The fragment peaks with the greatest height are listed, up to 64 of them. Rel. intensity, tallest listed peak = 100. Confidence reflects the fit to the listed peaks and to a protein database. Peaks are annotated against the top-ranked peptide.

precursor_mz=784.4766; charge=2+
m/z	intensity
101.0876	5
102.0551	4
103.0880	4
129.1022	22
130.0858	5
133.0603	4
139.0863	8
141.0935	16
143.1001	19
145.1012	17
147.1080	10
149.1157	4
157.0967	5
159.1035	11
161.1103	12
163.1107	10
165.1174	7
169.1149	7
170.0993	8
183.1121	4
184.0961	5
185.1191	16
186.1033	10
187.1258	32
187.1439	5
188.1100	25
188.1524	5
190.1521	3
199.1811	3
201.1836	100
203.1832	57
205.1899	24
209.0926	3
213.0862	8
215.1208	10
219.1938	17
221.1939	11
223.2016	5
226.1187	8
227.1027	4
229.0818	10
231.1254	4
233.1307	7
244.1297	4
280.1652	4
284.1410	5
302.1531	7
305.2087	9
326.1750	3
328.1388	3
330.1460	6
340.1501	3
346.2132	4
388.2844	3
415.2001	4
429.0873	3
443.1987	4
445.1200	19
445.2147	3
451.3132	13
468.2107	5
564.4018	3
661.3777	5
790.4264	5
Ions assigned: y(1) +K(+304.21) 451.31, y(2) +L 564.40, b(2) +(+42.01)-AD 229.08, b(3) +K(+304.21) 661.38, b(4) +E 790.43, imm. E 102.06, cleaved tag 305.21
First choice: (+42.01)-ADK(+304.21)ETLLK(+304.21)
Probability: 0.90
PTMs: acetylation on the N-terminus, an iTRAQ 8-plex tag on K3 and an iTRAQ 8-plex tag on K8
Molecular formula: C56[13C]14H122N16[15N]2O21
Explained intensity: 7%
Backbone bonds with an ion: 5 of 7
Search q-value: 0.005
Protein: Protein HTATIP2 (Htatip2, B0BNF8)
Observed mass: 1566.939 Da

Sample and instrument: The origin of the sample is Rattus rattus. Conditions of this sample: material: INS-1E insulinoma cells; strain: INS-1E. Proteolytic enzyme: trypsin. Instrument = LTQ Orbitrap Velos; fragmentation = HCD.